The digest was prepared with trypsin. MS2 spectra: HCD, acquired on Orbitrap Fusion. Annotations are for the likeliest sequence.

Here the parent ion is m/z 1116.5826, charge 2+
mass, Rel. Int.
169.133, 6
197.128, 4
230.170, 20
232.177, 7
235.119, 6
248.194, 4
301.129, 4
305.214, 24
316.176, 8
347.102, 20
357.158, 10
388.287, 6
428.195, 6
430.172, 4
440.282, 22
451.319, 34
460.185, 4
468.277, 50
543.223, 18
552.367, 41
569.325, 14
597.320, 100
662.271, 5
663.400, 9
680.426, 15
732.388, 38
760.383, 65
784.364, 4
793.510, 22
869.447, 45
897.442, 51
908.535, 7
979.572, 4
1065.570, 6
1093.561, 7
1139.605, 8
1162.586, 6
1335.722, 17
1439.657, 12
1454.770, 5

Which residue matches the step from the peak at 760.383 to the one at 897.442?
The observed gap, 137.059, agrees with the residue mass of histidine (H), 137.059.

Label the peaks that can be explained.
597.32 (b2); 760.38 (b3); 897.44 (b4); 468.28 (b1); 869.45 (a4); 552.37 (y2); 732.39 (a3); 451.32 (y1); 305.21 (whole tag); 440.28 (a1); 793.51 (y4); 347.10 (internal C[Carbamidomethyl]AD); 543.22 (internal PVC[Carbamidomethyl]AD); 1335.72 (y9); 680.43 (y3); 569.33 (a2); 1439.66 (b9); 357.16 (internal PVC[Carbamidomethyl]); 663.40 (y3-NH3); 1139.61 (y7); 1093.56 (b6); 908.54 (y5); 428.20 (internal PVC[Carbamidomethyl]A); 169.13 (internal PV-CO); 1065.57 (a6); 235.12 (internal HP); 1454.77 (y10-H2O); 301.13 (internal YH); 197.13 (internal PV); 460.19 (internal C[Carbamidomethyl]ADL); 430.17 (internal EYH); 979.57 (y6)

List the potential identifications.
[TMTpro]-YEYHPVC[Carbamidomethyl]ADLQTK[TMTpro] [99%]

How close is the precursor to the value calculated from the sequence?
theoretical_mz=1116.5844; error=-1.6 ppm.